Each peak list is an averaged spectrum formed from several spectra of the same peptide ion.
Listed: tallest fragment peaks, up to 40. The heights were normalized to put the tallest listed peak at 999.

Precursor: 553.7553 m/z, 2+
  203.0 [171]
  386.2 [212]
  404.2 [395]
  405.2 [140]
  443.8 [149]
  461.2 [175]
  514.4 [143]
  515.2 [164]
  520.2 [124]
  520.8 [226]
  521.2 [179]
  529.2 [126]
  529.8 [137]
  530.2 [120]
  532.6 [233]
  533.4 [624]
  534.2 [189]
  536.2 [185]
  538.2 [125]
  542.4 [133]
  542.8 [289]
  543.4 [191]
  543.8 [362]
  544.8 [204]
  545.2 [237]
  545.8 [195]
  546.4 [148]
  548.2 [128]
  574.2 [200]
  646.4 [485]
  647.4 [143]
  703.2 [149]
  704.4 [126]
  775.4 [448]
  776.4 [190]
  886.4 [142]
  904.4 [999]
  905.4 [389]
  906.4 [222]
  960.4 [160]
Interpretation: AMEELEQEK, probability 99%
Modifications: none
Formula: C45H75N11O19S
Bonds covered: 6 of 8
Residues the ladder does not order: A1-M2, Q7-E8
Fragment assignments:
  203.0 [171] = b2
  386.2 [212] = y3-H2O
  404.2 [395] = y3
  405.2 [140] = y3 isotope
  443.8 [149] = unassigned
  461.2 [175] = b4
  514.4 [143] = unassigned
  515.2 [164] = y4-H2O
  520.2 [124] = unassigned
  520.8 [226] = unassigned
  521.2 [179] = unassigned
  529.2 [126] = unassigned
  529.8 [137] = unassigned
  530.2 [120] = unassigned
  532.6 [233] = unassigned
  533.4 [624] = y4
  534.2 [189] = unassigned
  536.2 [185] = unassigned
  538.2 [125] = unassigned
  542.4 [133] = unassigned
  542.8 [289] = unassigned
  543.4 [191] = unassigned
  543.8 [362] = unassigned
  544.8 [204] = unassigned
  545.2 [237] = unassigned
  545.8 [195] = unassigned
  546.4 [148] = unassigned
  548.2 [128] = unassigned
  574.2 [200] = b5
  646.4 [485] = y5
  647.4 [143] = y5 isotope
  703.2 [149] = b6
  704.4 [126] = unassigned
  775.4 [448] = y6
  776.4 [190] = y6 isotope
  886.4 [142] = y7-H2O
  904.4 [999] = y7
  905.4 [389] = y7 isotope
  906.4 [222] = unassigned
  960.4 [160] = b8

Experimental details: Species sampled: Danio rerio. The experiment used CID for fragmentation. Fragment masses are of low resolution, good to about 0.5 m/z.